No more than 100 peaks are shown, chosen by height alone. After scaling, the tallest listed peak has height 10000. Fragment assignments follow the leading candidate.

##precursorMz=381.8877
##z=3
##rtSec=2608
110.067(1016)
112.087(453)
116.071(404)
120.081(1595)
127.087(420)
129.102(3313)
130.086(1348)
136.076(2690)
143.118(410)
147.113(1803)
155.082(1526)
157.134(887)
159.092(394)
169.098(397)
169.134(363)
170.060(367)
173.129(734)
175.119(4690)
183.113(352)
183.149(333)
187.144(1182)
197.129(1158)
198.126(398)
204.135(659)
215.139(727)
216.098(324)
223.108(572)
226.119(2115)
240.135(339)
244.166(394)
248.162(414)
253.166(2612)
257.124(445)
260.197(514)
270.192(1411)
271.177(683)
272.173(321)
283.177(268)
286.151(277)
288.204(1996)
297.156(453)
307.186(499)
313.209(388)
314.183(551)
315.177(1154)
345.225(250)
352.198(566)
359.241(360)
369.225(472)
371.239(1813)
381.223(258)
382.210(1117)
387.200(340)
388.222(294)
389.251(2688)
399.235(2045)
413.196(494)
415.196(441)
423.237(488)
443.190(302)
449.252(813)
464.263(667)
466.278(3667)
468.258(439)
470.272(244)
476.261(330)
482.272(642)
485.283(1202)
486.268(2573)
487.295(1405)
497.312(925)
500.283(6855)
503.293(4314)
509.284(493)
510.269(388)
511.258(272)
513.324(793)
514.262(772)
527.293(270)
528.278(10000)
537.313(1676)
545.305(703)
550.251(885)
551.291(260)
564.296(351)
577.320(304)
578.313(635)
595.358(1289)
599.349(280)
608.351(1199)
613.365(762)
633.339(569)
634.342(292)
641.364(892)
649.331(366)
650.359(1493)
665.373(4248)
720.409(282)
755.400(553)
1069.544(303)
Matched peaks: 175.12 [y1 +R], 288.20 [y2 +L], 389.25 [y3 +T], 503.29 [y4 +N], 270.19 [b2 +LR], 399.24 [b3 +E], 528.28 [b4 +E], 641.36 [b5 +I], 755.40 [b6 +N], 271.18 [y2-NH3], 485.28 [y4-H2O], 486.27 [y4-NH3], 599.35 [y5-NH3], 253.17 [b2-NH3], 127.09 [b2-NH3 2+], 510.27 [b4-H2O], 371.24 [a3], 500.28 [a4], 613.37 [a5], 415.20 [int(REE)], 112.09 [immonium R-NH3]
Possible identities:
1. LREEINTLR | 0.99
PTMs: none
Formula: C48H86N16O16
Explained intensity: 43%
Neutral mass: 1142.641 Da
Order not fixed by the main ion series: L1-R2

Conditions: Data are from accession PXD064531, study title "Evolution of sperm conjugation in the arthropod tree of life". The proteins were cleaved with trypsin. Data acquired on Orbitrap Fusion Lumos.